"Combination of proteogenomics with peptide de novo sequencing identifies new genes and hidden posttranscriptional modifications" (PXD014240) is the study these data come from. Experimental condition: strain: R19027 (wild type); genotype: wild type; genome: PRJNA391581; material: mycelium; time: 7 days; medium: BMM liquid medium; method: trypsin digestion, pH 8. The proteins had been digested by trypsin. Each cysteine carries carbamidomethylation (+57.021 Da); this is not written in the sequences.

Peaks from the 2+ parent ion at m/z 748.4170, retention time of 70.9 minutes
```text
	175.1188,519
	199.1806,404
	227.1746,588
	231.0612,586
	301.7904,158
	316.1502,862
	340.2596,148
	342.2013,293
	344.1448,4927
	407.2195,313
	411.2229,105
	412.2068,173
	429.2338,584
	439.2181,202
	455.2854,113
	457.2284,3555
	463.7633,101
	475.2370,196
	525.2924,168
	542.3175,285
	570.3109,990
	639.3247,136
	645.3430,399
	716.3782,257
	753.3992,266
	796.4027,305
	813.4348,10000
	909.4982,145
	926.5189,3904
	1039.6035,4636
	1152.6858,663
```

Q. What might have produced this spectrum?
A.
1. DDLIILPAGIYHR [99%]

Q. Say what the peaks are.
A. 175.1188 -> y1, 475.2370 -> y3, 645.3430 -> y5, 716.3782 -> y6, 813.4348 -> y7, 407.2195 -> y7^2+, 926.5189 -> y8, 463.7633 -> y8^2+, 1039.6035 -> y9, 1152.6858 -> y10, 231.0612 -> b2, 344.1448 -> b3, 457.2284 -> b4, 570.3109 -> b5, 796.4027 -> y7-17, 909.4982 -> y8-17, 439.2181 -> b4-18, 316.1502 -> a3, 429.2338 -> a4, 542.3175 -> a5, 199.1806 -> internal LI-28, 227.1746 -> internal LI, 340.2596 -> internal LII, 342.2013 -> internal DLI, 455.2854 -> internal DLII, 639.3247 -> internal PAGIYH

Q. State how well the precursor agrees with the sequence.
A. The theoretical m/z is 748.4170, which gives an error of 0.0 ppm.

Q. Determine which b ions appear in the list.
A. b2, b3, b4 and b5.

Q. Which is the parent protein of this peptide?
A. Acireductone dioxygenase (ADI1, A0A8S8ZF69), residues 115 to 127.